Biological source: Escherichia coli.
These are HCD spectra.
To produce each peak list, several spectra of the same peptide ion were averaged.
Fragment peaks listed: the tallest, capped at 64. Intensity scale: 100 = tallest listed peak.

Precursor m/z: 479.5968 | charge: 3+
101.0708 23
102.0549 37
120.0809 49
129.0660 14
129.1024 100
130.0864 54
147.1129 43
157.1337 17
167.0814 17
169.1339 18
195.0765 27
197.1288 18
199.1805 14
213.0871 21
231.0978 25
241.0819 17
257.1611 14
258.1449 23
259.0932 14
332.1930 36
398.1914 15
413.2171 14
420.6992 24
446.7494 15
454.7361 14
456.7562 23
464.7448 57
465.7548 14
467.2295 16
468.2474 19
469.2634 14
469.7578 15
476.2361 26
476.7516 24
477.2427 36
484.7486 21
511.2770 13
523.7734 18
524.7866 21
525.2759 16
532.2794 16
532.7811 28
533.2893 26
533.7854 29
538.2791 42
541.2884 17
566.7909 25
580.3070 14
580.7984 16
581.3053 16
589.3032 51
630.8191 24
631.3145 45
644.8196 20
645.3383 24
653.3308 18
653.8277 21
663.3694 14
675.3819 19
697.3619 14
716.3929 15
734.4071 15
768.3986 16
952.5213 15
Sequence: EELLAIAPVFGQK and a sodium ion in place of a proton (+21.982 Da), position not fixed by the fragments
Match confidence: high
Competing matches: n/a
From protein: Stringent starvation protein A (sspA, P0ACA3) | Location: 134-146
Fragment ions:
ion	m/z
Imm-F	120.0809
b5-H2O	538.2791
a1	102.0549
a2	231.0978
y9²⁺	476.7516
Imm-Q	101.0708
y10-NH3²⁺	524.7866
y9-NH3²⁺	468.2474
b2-H2O	241.0819
y7	768.3986
y9	952.5213
y6	697.3619
b2	259.0932